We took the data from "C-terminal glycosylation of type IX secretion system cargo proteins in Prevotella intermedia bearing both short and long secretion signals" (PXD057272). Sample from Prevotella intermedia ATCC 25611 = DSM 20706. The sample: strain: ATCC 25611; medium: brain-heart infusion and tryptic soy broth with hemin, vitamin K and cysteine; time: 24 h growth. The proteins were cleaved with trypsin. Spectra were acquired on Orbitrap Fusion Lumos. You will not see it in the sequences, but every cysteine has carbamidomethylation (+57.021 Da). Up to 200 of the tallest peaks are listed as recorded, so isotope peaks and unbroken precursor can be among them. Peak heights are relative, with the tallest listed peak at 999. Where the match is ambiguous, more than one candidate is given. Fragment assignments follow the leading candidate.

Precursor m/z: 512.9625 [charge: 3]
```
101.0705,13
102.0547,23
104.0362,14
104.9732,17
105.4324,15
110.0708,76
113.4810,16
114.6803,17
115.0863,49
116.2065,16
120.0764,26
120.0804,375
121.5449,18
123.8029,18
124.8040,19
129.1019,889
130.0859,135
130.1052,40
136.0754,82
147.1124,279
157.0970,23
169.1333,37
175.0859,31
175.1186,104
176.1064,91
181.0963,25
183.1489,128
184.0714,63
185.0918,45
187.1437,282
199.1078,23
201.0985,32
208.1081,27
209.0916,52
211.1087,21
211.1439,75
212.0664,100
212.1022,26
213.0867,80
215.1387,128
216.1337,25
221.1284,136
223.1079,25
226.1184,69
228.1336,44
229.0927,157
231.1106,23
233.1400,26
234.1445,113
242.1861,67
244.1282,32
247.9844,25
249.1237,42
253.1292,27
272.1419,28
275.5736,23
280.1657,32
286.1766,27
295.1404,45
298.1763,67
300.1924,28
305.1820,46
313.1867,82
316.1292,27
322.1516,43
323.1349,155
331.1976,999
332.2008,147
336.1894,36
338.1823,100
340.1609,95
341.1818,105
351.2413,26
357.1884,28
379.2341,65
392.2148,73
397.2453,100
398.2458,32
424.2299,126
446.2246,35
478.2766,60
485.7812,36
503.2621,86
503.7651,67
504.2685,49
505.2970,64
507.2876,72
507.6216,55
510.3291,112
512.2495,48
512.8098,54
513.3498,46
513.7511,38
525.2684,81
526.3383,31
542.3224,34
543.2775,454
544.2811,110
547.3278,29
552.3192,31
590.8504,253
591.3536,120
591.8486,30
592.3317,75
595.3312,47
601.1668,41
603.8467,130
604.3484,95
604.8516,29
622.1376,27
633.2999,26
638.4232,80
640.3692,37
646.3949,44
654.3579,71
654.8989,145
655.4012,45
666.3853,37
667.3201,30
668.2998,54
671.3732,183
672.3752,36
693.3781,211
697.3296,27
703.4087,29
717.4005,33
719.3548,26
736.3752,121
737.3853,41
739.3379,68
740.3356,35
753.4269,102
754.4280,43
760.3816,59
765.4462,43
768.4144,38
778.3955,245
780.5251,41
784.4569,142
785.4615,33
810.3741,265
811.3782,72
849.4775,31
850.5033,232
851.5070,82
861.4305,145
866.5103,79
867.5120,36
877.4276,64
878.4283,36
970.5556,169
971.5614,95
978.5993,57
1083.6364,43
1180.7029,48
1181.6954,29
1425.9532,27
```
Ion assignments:
  331.1976 y3
  129.1019 y1-H2O
  543.2775 y5
  147.1124 y1
  590.8504 y11++
  671.3732 y6
  970.5556 y9
  229.0927 b2
  332.2008 y3 iso1
  654.8989 y12++
  784.4569 y7
  130.0859 y1-NH3
  603.8467 b11++
  183.1489 int(PL-CO)
  591.3536 y11++ iso1
  234.1445 y2
  510.3291 int(PLSVI)
  544.2811 y5 iso1
  341.1818 int(KPD)
  753.4269 b7
  397.2453 int(PLSV)
  212.0664 b2-NH3
  340.1609 b3-NH3
  604.3484 b11++ iso1
  971.5614 y9 iso1
  313.1867 y3-H2O
  525.2684 y5-H2O
  213.0867 int(PD)
  638.4232 int(PLSVIK)
  866.5103 b8
  211.1439 int(PL)
  507.2876 prec-NH3+++
  654.3579 b6
  298.1763 int(PLS)
  242.1861 int(IK)
  507.6216 prec-NH3+++ iso1
  1180.7029 y11
  595.3312 b11-NH3++
  655.4012 y12++ iso1
  185.0918 int(PS)
  754.4280 b7 iso1
  1083.6364 y10
  130.1052 y1-H2O iso1
  672.3752 y6 iso1
  867.5120 b8 iso1
  485.7812 y9++
  336.1894 y6++
  446.2246 y4
  542.3224 y10++
  785.4615 y7 iso1
  201.0985 a2
  280.1657 int(PLS-H2O)
  398.2458 int(PLSV) iso1
  849.4775 b8-NH3
  604.8516 b11++ iso2
  703.4087 y13-NH3++
  357.1884 b3
  300.1924 int(LSV)
  272.1419 y5++
  216.1337 y2-H2O
  157.0970 y3-H2O++
Candidate: NNKPLSVIKPDPSK (0.99)
Mods: none
Formula: C68H117N19O21
Calculated monoisotopic mass: 1535.8671 Da
Precursor error: -1.0 ppm
Share of listed intensity explained: 54%
Backbone bonds with an ion: 12 of 13
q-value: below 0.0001